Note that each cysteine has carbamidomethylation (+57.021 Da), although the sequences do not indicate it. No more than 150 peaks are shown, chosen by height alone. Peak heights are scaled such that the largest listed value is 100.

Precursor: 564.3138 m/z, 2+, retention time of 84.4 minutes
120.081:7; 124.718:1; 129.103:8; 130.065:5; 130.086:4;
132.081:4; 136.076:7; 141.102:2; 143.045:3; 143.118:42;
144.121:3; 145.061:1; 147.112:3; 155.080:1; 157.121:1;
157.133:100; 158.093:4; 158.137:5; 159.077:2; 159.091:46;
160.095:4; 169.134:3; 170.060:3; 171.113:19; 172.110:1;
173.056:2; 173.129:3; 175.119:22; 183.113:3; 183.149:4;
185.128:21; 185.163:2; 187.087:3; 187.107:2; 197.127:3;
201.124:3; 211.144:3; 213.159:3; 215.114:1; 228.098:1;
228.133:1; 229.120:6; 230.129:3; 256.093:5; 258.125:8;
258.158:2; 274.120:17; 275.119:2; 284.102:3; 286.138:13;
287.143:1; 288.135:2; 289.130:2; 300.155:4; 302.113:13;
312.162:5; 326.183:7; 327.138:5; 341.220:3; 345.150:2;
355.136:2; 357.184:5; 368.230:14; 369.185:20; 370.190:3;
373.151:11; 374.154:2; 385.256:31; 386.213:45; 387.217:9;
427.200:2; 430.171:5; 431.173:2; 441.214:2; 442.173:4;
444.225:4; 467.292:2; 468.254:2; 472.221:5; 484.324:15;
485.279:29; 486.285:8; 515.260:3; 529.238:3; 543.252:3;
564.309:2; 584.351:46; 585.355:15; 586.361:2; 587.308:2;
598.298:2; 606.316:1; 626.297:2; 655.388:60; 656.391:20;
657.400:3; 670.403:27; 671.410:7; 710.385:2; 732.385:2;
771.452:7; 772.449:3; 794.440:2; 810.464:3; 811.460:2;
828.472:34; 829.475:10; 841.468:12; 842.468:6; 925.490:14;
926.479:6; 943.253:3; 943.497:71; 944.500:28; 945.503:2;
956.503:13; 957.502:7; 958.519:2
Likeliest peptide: AIDGTWVPIR [0.99]
Mods: none | Molecular formula: C52H82N14O14 | Calculated mass: 1126.6135 Da | Error: -0.4 ppm | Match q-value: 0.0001 | Organism: Cupriavidus metallidurans | Neutral mass: 1126.613 Da | Stretches of unproven order: A1-I2, P8-I9
Assigned peaks:
  145.061 internal DG-CO
  157.133 a2
  158.093 y1-NH3
  158.137 a2 isotope
  159.077 internal GT
  159.091 W immonium
  160.095 W immonium isotope
  169.134 internal VP-CO
  173.056 internal DG
  175.119 y1
  183.149 internal PI-CO
  185.128 b2
  197.127 internal VP
  201.124 internal ID-CO
  211.144 internal PI
  229.120 internal ID
  288.135 internal TW
  300.155 b3
  368.230 y3-NH3
  385.256 y3
  444.225 internal GTWV
  467.292 y4-NH3
  484.324 y4
  626.297 b6-H2O
  670.403 y5
  671.410 y5 isotope
  771.452 y6
  772.449 y6 isotope
  810.464 y7-H2O
  811.460 y7-H2O isotope
  828.472 y7
  829.475 y7 isotope
  925.490 y8-H2O
  926.479 y8-NH3
  943.497 y8
  944.500 y8 isotope
  945.503 y8 2nd isotope
Likely also present: GIDWAVVPGGR (2+), giving b2 171.113, b3 286.138, y4 386.213, b4 472.221, y5 485.279, b5 543.252, y6 584.351, y7 655.388, y8 841.468

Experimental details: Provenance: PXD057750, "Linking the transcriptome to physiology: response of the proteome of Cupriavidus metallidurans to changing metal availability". The sample under study is from Cupriavidus metallidurans CH34. Cupriavidus metallidurans CH34 and its plasmid-free derivative AE104 were challenged with a toxic metal mix or starved of metals with EDTA and compared with untreated controls. Label-free bottom-up proteomics measured the proteome changes after 3 hours (1.5 cell duplications), in soluble and membrane fractions. The sample: medium: Tris-buffered mineral salt medium with sodium gluconate. The digest was prepared with trypsin. Fragment spectra were generated by HCD and measured on Orbitrap Exploris 480.